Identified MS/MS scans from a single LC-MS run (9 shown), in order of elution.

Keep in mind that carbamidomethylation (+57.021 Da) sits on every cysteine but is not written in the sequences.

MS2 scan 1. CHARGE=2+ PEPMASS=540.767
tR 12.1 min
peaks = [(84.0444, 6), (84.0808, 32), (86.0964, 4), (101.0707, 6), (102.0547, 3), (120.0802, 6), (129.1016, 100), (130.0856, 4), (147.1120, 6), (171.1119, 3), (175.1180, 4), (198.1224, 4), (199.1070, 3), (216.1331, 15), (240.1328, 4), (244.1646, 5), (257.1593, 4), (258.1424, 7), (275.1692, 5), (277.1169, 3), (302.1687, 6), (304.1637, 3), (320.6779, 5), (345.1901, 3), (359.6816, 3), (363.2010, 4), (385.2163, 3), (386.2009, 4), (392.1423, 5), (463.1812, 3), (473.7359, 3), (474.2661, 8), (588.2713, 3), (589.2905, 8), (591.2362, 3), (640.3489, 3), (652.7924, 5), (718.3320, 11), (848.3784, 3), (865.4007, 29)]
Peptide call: SKFEDAQQK - 0.99
Mods: none | Bond coverage: 6 of 8
Fragment matches: immonium E-H2O 84.04; immonium K-NH3 84.08; immonium Q 101.07; immonium E 102.05; immonium F 120.08; y1-H2O 129.10; y1-NH3 130.09; y1 147.11; b2-H2O 198.12; b2-NH3 199.11; b2 216.13; y2-H2O 257.16; y2-NH3 258.14; y2 275.17; b3-H2O 345.19; b3 363.20; y3-H2O 385.22; y3-NH3 386.20; internal FED 392.14; internal FEDA 463.18; y4 474.27; y5 589.29; y6 718.33; y7-NH3 848.38; y7 865.40

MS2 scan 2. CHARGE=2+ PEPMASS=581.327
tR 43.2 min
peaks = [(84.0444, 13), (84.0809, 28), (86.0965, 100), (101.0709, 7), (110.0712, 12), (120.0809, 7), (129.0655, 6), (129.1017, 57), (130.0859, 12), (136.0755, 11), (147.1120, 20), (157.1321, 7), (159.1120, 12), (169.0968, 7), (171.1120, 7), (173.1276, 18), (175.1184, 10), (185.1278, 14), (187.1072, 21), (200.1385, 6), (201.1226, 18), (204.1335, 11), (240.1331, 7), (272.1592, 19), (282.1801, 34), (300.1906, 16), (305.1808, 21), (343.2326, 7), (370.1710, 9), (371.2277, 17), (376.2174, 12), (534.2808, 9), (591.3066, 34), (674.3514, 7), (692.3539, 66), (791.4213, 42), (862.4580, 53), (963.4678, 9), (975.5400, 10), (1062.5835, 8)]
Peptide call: VSIAVTGGTATGK - 0.99
Mods: none | Bond coverage: 11 of 12 | Species: Mytilus edulis
Fragment matches: immonium K-NH3 84.08; immonium L/I 86.10; y1-H2O 129.10; y1-NH3 130.09; y1 147.11; internal IA-CO 157.13; a2 159.11; b2-H2O 169.10; internal AV 171.11; internal SI-CO 173.13; internal IA 185.13; b2 187.11; internal SI 201.12; y2 204.13; internal SIA 272.16; b3-H2O 282.18; b3 300.19; y3 305.18; a4 343.23; b4 371.23; y4 376.22; y6 534.28; y7 591.31; y8 692.35; y9 791.42; y10 862.46; y11 975.54; y12 1062.58

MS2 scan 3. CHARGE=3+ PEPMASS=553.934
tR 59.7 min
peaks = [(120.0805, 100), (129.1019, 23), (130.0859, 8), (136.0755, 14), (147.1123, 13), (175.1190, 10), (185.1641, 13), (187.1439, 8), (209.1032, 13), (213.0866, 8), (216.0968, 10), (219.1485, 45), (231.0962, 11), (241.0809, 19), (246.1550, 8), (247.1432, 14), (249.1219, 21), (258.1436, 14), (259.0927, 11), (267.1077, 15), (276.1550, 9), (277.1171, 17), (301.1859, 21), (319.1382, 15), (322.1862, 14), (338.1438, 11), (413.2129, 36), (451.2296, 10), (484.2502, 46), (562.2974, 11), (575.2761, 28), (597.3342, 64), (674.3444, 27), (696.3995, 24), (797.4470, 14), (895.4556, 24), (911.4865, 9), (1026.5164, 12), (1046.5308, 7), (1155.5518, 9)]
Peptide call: VFEEEDNTVIAHEK - 0.99
Mods: none | Bond coverage: 11 of 13 | Species: Mytilus edulis
Fragment matches: immonium F 120.08; y1-H2O 129.10; y1-NH3 130.09; y1 147.11; internal AH 209.10; internal NT 216.10; a2 219.15; internal EE-CO 231.10; internal EE-H2O 241.08; b2 247.14; internal FE-CO 249.12; y2-H2O 258.14; internal EE 259.09; internal HE 267.11; y2 276.16; internal FE 277.12; internal IAH 322.19; internal AHE 338.14; y3 413.21; internal IAHE 451.23; y4 484.25; y5 597.33; y6 696.40; y7 797.45; y8 911.49; y9 1026.52; y10 1155.55

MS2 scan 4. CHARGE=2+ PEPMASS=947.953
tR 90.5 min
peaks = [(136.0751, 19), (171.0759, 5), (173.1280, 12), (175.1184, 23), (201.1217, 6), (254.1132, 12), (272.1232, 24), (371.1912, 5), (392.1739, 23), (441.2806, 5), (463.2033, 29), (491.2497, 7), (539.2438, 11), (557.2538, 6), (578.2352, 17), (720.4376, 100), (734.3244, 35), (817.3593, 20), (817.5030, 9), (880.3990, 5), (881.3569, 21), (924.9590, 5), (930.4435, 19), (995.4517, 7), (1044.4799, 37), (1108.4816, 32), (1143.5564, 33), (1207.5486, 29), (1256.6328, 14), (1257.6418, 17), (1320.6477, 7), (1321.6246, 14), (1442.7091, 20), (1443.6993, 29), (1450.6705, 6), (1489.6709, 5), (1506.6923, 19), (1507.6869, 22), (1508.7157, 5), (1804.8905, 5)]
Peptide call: TSTVGEIVNLM[Oxidation]GVDCQR - 0.99
Mods: oxidation on M11 | Bond coverage: 9 of 16
Fragment matches: b2-H2O 171.08; internal TV-CO 173.13; y1 175.12; internal TV 201.12; b3-H2O 272.12; b4-H2O 371.19; y3 463.20; b6-H2O 557.25; y4 578.24; y6 734.32; y7-CH4SO 817.36; y7 881.36; y8-CH4SO 930.44; y9-CH4SO 1044.48; y9 1108.48; b11-H2O 1143.56; y10 1207.55; y11-CH4SO 1256.63; y11-CH4SO M+1 1257.64; y11 1320.65; y13-CH4SO 1442.71; y13-NH3 1489.67; y13 1506.69; y13 M+1 1507.69

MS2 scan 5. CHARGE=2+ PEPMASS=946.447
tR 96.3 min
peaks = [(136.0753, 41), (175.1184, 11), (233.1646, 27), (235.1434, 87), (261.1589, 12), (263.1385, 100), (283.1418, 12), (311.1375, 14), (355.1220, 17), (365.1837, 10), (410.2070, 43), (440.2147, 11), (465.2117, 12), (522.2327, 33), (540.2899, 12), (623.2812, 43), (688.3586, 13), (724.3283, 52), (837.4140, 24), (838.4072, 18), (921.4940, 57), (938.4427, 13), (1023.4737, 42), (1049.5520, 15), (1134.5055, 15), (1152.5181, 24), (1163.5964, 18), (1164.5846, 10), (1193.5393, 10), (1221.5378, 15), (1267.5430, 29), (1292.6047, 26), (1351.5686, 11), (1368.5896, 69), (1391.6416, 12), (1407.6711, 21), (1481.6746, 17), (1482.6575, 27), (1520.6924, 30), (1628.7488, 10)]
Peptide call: QENIDENQPANVFFAR - 0.90
Mods: none | Bond coverage: 6 of 15 | Species: Mytilus edulis
Fragment matches: y1 175.12; b3-NH3 355.12; y4 540.29; y8 921.49; y9 1049.55; y10 1163.60; y12 1407.67; b13-H2O 1481.67; b13-NH3 1482.66; b14-H2O 1628.75
Probable second peptide in the scan: VYFITDEGELTTGCSAK, 2+, precursor 945.94. Ions: b2 263.14; b3 410.21; y4 465.21; y5 522.23; y6 623.28; y7 724.33; y8 837.41; y10 1023.47; y11 1152.52; y12 1267.54; y13 1368.59

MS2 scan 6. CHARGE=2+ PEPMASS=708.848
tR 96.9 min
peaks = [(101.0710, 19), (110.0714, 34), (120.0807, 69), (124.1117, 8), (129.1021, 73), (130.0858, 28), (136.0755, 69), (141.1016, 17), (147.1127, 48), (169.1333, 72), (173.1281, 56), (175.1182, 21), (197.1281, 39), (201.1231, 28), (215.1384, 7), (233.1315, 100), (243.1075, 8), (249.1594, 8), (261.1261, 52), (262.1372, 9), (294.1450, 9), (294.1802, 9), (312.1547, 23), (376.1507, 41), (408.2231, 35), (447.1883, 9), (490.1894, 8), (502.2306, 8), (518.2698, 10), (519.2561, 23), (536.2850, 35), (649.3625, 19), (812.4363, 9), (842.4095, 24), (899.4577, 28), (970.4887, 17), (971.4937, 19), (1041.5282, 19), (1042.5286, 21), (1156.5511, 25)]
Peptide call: M[Oxidation]LDAASYIQNFK - 0.99
Mods: oxidation on M1 | Bond coverage: 10 of 11 | Species: Mytilus edulis
Fragment matches: immonium Q 101.07; immonium F 120.08; y1-H2O 129.10; y1-NH3 130.09; immonium Y 136.08; y1 147.11; b2-CH4SO 197.13; a2 233.13; internal QN 243.11; b2 261.13; y2 294.18; b3-CH4SO 312.15; b3 376.15; y3 408.22; b4 447.19; y4-H2O 518.27; y4-NH3 519.26; y4 536.29; y5 649.36; y6 812.44; y7 899.46; y8 970.49; y8 M+1 971.49; y9 1041.53; y9 M+1 1042.53; y10 1156.55

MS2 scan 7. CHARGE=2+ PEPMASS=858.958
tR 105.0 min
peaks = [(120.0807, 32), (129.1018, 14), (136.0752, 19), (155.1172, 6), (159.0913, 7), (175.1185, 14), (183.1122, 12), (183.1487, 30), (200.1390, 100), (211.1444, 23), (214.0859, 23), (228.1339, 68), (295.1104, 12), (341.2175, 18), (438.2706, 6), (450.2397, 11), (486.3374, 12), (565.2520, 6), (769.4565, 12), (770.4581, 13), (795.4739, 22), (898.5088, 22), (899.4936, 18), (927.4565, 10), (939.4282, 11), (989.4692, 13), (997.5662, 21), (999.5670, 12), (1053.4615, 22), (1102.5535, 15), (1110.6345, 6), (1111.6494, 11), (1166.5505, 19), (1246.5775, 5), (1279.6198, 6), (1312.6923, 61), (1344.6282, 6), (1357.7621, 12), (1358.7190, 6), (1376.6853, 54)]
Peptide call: NIIPIINTCIDGM[Oxidation]VK - 0.99
Mods: oxidation on M13 | Bond coverage: 7 of 14 | Species: Mytilus edulis
Fragment matches: y1-H2O 129.10; a2 200.14; b2 228.13; b3 341.22; b4 438.27; y4 450.24; y8 939.43; y9-CH4SO 989.47; y9 1053.46; y10-CH4SO 1102.55; y10 1166.55; y11 1279.62; y12-CH4SO 1312.69; y12 1376.69

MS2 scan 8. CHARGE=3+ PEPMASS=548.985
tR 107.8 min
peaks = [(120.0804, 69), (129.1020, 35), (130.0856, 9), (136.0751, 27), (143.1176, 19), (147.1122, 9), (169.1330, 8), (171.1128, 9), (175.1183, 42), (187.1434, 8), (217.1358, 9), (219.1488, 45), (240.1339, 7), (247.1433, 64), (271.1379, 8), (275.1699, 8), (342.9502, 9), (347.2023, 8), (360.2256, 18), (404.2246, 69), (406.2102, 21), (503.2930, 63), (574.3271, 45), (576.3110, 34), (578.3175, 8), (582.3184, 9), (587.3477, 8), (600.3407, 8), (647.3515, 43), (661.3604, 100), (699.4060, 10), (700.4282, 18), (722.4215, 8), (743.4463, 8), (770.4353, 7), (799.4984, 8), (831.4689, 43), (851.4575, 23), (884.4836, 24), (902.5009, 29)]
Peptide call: VFIIGGGVAGLSAVGTAR - 0.99
Mods: none | Bond coverage: 11 of 17 | Species: Mytilus edulis
Fragment matches: immonium F 120.08; internal IG-CO 143.12; internal IG 171.11; y1 175.12; a2 219.15; b2 247.14; internal GGGV 271.14; y3 347.20; b3 360.23; y4 404.22; y5 503.29; y6 574.33; b6 587.35; y7 661.36; b8 743.45; y9 831.47; y10-H2O 884.48; y10 902.50

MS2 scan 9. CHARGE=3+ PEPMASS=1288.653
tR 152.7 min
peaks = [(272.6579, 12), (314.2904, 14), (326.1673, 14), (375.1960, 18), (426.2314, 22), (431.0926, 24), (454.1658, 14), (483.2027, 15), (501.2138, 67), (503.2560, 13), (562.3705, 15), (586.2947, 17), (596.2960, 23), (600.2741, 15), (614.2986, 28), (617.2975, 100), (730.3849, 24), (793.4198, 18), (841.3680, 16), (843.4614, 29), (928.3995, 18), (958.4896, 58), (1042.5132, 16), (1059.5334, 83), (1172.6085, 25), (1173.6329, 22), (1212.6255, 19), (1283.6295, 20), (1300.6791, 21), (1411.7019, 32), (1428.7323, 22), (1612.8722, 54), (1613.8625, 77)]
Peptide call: ELEEIINEQISEGNDPTNLIALQQITDLLNQNNK - 0.90
Mods: none | Bond coverage: 13 of 33 | Species: Mytilus edulis
Fragment matches: y3 375.20; internal PTNL 426.23; b4-H2O 483.20; b4 501.21; y4 503.26; b5-H2O 596.30; y5-NH3 600.27; b5 614.30; y5 617.30; y6 730.38; y7 843.46; y8 958.49; y9-NH3 1042.51; y9 1059.53; y10 1172.61; y11 1300.68; y12-NH3 1411.70; y12 1428.73; y14 1612.87; y14 M+1 1613.86

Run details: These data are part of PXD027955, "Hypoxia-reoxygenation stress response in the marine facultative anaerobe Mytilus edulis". The material is from Mytilus edulis. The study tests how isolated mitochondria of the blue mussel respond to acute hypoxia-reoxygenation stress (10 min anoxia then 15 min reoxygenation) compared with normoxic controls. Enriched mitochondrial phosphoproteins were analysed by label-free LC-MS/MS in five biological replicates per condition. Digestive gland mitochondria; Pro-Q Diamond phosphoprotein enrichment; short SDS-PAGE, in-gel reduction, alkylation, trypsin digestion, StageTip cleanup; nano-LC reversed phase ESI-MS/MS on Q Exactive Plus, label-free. Recorded for this sample: material: digestive gland mitochondria; extract: phosphoprotein enrichment; treatment: normoxic control. The proteins were cleaved with trypsin.